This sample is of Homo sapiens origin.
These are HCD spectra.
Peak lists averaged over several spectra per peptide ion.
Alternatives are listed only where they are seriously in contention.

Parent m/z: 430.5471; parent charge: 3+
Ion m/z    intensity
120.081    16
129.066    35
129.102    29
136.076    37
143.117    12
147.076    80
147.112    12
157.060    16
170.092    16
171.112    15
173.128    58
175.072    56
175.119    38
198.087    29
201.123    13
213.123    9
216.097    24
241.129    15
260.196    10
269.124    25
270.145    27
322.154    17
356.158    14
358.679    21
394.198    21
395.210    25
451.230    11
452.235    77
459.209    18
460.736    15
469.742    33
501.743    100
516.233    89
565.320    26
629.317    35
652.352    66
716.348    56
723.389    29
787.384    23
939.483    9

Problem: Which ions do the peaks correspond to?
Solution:
175.12  y1 +R
322.15  y2 +M[Oxidation]
459.21  y3 +H
516.23  y4 +G
629.32  y5 +I
716.35  y6 +S
358.68  y6^2+
787.38  y7 +A
394.20  y7^2+
501.74  y10^2+ +GGT
175.07  b2 +SS
395.21  y3-64
452.24  y4-64
565.32  y5-64
652.35  y6-64
723.39  y7-64
469.74  y10-64^2+
157.06  b2-18
270.15  b3-18
147.08  a2
143.12  internal LG-28
171.11  internal LG
173.13  internal SL-28
198.09  internal GGT-18
201.12  internal SL
216.10  internal GGT

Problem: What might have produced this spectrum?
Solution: SSLGGTASIGHM[Oxidation]R (0.99)

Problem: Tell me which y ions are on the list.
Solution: y1, y2, y3, y4, y5, y6, y7 and y10.

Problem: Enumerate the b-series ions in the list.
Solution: b2.

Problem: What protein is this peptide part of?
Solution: Desmoglein-1 (DSG1, Q02413), residues 1004 to 1016.

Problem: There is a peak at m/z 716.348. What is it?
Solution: The peak at m/z 716.348 is the ion y6, which here means the last 6 residues (SIGHMR), charge 1+.